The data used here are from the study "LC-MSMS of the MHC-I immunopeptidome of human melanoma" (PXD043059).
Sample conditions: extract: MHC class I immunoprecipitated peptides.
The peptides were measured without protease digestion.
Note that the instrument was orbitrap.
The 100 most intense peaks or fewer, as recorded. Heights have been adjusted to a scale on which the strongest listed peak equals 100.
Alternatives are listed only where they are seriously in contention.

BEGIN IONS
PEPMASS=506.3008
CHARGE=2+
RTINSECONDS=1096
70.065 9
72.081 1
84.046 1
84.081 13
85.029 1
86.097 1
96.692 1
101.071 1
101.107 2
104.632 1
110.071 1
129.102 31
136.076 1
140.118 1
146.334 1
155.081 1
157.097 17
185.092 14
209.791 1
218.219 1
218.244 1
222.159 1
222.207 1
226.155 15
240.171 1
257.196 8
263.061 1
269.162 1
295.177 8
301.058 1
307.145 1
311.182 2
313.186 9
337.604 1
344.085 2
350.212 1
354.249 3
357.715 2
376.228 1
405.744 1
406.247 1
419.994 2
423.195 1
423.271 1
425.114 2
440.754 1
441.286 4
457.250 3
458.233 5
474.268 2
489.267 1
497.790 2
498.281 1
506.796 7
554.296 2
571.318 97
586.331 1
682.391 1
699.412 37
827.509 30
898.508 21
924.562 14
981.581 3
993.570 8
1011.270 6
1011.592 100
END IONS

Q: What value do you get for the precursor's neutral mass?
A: The m/z less the proton mass (1.00728), all multiplied by 2, is 1010.587 Da.

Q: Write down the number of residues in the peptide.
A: 9 amino acid residues.

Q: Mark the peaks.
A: 474.27 -> y4 | 571.32 -> y5 | 699.41 -> y6 | 350.21 -> y6 2+ | 827.51 -> y7 | 924.56 -> y8 | 185.09 -> b2 | 313.19 -> b3 | 441.29 -> b4 | 376.23 -> b7 2+ | 440.75 -> b8 2+ | 554.30 -> y5-NH3 | 682.39 -> y6-NH3 | 405.74 -> y7-NH3 2+ | 295.18 -> b3-H2O | 423.27 -> b4-H2O | 157.10 -> a2 | 497.79 -> parent-NH3 2+ | 1011.59 -> parent | 155.08 -> int(PG) | 226.16 -> int(PK) | 257.20 -> int(KK) | 311.18 -> int(PGR) | 354.25 -> int(PKK) | 70.07 -> immonium P | 84.05 -> immonium E-H2O | 84.08 -> immonium K-NH3 | 86.10 -> immonium L/I | 101.11 -> immonium K

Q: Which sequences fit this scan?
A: SPKKPGREI
ID confidence: 0.99
Alternative assignments: n/a

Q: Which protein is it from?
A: Tubulin-specific chaperone E (TBCE, Q15813), residues 495 to 503.

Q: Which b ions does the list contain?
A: b2, b3, b4, b7 and b8.

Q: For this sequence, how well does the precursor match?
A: We calculate m/z 506.3009, so the error is -0.2 ppm.

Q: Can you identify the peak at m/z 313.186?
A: m/z 313.186 represents b3, namely the first 3 residues (SPK), charge 1+.